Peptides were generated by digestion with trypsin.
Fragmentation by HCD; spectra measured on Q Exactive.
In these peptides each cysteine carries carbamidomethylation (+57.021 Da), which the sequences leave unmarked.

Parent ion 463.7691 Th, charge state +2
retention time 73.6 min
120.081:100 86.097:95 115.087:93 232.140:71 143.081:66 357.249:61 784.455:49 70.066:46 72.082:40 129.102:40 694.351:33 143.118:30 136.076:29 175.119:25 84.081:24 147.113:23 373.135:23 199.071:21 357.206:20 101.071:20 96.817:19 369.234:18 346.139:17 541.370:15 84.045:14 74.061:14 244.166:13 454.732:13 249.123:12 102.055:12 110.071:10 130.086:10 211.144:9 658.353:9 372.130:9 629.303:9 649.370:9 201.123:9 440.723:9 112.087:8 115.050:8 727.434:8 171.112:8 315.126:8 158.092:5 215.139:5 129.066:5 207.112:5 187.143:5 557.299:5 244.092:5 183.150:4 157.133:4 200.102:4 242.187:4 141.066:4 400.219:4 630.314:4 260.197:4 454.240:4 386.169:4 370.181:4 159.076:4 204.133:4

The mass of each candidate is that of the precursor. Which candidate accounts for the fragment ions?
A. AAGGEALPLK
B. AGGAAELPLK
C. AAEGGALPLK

A.

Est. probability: 0.99
Annotated peaks: 147.113 is y1 | 260.197 is y2 | 357.249 is y3 | 541.370 is y5 | 727.434 is y7 | 784.455 is y8 | 143.081 is b2 | 200.102 is b3 | 386.169 is b5 | 129.102 is y1-H2O | 130.086 is y1-NH3 | 242.187 is y2-H2O | 115.087 is a2 | 244.092 is internal GGE | 70.066 is imm P | 84.045 is imm E-H2O | 84.081 is imm K-NH3 | 86.097 is imm L/I | 102.055 is imm E